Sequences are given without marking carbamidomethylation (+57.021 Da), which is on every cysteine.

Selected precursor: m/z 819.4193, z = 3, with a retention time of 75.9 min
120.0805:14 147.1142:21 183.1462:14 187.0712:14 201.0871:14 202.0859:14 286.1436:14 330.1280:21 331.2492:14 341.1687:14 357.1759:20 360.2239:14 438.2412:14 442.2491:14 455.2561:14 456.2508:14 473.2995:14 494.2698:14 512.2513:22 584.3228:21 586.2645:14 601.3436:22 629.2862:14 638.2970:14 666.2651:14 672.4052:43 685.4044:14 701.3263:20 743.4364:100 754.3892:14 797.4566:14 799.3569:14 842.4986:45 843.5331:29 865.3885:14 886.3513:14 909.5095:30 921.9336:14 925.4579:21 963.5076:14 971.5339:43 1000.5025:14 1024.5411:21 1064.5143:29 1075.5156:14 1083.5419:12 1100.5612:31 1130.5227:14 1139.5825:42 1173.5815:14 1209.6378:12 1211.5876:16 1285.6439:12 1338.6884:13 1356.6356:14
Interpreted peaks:
* 147.1142 = y1+
* 360.2239 = y4+
* 473.2995 = y5+
* 672.4052 = y7+
* 743.4364 = y8+
* 842.4986 = y9+
* 971.5339 = y10+
* 286.1436 = b3+
* 456.2508 = b5+
* 909.5095 = b9+
* 455.2561 = b9++
* 1024.5411 = b10+
* 1285.6439 = b12+
* 438.2412 = b5-H2O+
* 1338.6884 = b13-H2O+
* 799.3569 = b15-NH3++
* 187.0712 = int(GE)
* 201.0871 = int(AE)
* 330.1280 = int(AEE)
* 357.1759 = int(GEGI)
* 120.0805 = immonium F
Proposed sequence: VGEGIEKPVDNFAEEVAAQLAAAK
Est. probability: 0.99
Elemental formula: C108H174N28O37
Theoretical neutral mass: 2455.2595 Da
Share of listed intensity explained: 47%
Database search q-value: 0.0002
Observed mass: 2455.236 Da
Order not fixed by the main ion series: V1-E3, G4-I5, E6-V9, N11-F12, A13-E14, A18-Q19

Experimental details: The proteins had been digested by trypsin. The data come from Orbitrap Fusion.